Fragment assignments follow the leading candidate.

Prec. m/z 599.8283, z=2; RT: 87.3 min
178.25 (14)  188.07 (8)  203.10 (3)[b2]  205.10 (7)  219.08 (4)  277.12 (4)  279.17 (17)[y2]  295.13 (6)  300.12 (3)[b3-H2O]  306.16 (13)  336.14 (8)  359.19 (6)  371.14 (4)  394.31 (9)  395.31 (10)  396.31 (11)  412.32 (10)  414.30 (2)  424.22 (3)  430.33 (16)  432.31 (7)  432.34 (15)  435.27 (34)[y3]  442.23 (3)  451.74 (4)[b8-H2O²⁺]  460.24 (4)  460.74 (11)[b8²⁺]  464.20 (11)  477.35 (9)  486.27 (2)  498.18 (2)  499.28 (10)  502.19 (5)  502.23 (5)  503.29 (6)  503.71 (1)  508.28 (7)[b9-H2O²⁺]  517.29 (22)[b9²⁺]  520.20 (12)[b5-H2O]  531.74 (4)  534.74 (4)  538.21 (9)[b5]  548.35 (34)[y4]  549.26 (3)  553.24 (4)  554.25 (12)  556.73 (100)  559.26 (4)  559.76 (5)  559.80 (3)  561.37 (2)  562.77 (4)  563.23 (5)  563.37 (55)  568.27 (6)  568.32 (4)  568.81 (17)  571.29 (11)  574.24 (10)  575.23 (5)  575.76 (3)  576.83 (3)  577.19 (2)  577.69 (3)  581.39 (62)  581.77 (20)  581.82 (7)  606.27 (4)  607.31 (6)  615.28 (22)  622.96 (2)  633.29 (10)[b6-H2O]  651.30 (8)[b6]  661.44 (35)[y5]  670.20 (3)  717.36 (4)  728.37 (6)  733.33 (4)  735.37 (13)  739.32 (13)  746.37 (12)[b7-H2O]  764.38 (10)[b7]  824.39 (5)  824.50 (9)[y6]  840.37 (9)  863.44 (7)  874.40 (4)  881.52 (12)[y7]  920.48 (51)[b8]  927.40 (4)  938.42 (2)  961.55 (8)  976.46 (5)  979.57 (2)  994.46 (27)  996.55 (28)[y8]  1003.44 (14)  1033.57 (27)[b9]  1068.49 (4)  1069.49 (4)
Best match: TTDGYLLRLF
Confidence: 0.99
Error: +2.2 ppm; Intensity explained: 32%; Protein: Small ribosomal subunit protein eS1 (RPS3A, P61247); Organism: Homo sapiens; Measured neutral mass: 1197.642 Da; Stretches of unproven order: none
Another precursor seems to contribute: ASLSTFQQMW, 2+, precursor 599.78. Ions: 205.10: y1 | 336.14: y2 | 359.19: b4 | 460.24: b5 | 464.20: y3 | 607.31: b6 | 735.37: b7 | 739.32: y5 | 840.37: y6 | 927.40: y7 | 994.46: b9

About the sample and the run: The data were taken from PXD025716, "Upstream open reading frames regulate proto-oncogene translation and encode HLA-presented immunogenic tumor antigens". Taxonomy: Homo sapiens. Sample details: material: CD34-enriched hematopoietic progenitor cells from mobilized blood; clinical group: benign (no hematological malignancy); extract: HLA class I peptides (W6/32 immunoaffinity); method: nano-LC-MS/MS, Orbitrap Fusion Lumos, CID, positive. The workflow contained no protease digestion step. Fragmented using CID.